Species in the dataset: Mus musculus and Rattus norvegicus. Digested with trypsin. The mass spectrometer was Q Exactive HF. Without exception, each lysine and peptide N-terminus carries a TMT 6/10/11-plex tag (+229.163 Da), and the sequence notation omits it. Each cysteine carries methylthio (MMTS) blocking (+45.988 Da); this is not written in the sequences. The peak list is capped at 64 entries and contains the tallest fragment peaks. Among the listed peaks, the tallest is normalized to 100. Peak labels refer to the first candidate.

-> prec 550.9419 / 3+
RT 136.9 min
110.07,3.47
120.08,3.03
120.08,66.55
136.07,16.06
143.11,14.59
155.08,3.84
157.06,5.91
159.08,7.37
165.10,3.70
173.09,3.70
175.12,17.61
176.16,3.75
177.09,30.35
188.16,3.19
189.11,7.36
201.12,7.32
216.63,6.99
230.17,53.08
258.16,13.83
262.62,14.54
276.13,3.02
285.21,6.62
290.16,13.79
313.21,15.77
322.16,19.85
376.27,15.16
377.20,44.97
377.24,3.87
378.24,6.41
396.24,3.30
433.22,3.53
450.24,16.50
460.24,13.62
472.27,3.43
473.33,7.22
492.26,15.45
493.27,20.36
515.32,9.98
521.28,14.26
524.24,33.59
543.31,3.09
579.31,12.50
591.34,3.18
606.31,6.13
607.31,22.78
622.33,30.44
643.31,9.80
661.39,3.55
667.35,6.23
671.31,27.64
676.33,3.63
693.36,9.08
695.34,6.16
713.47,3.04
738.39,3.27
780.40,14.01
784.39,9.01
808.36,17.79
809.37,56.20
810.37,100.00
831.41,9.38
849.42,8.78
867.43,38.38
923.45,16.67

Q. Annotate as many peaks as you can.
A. {"120.08": "imm F", "175.12": "y1", "230.17": "whole tag", "377.20": "b1", "433.22": "y3-NH3", "450.24": "y3", "460.24": "b2-CH4SO", "521.28": "y4", "524.24": "b2", "607.31": "b3-CH4SO", "622.33": "y5", "643.31": "a3", "671.31": "b3", "676.33": "y6-NH3", "693.36": "y6", "780.40": "y7", "784.39": "b4", "849.42": "y8-H2O", "867.43": "y8"}

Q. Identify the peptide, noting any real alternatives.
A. M(ox)M(ox)FLSSATAFQR
Posterior probability: 99%

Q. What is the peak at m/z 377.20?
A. The identity of the m/z 377.20 peak is b1: the first residue (M), charge 1+.

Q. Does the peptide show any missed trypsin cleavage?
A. It has none.